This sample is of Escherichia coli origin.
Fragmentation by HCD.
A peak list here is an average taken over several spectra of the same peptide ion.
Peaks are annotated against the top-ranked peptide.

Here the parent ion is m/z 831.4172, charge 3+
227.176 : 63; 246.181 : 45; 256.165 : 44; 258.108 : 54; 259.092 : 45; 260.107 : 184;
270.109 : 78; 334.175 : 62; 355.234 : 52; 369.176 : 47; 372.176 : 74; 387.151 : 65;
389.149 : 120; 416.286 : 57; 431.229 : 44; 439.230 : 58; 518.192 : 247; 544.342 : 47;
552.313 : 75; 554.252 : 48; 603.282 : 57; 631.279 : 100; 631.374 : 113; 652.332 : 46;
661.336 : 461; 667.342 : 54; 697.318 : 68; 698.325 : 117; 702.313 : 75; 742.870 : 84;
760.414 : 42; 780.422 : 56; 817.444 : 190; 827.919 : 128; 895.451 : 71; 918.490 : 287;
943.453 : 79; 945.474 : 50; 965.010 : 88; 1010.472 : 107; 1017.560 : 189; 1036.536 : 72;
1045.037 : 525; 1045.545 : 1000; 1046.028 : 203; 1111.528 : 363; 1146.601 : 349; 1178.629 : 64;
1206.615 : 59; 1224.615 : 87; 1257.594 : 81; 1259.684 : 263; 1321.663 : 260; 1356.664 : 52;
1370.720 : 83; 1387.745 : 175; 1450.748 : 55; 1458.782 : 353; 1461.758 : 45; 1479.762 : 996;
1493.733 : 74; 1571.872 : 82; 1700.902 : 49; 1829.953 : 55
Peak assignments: 246.181 [y(2)], 416.286 [y(4)], 544.342 [y(6)], 631.374 [y(7)], 760.414 [y(8)], 817.444 [y(9)], 918.490 [y(10)], 1017.560 [y(11)], 1146.601 [y(12)], 1259.684 [y(13)], 1387.745 [y(14)], 1458.782 [y(15)], 1571.872 [y(16)], 1700.902 [y(17)], 1829.953 [y(18)], 260.107 [b(2)], 1370.720 [y(14)-NH3], 372.176 [internal EEI], 387.151 [internal QEE]
Candidates:
1. MQKM[+15.9949]QEEIAQLEVTGESGAGLVK	moderate
2. M[+15.9949]QKMQEEIAQLEVTGESGAGLVK	very low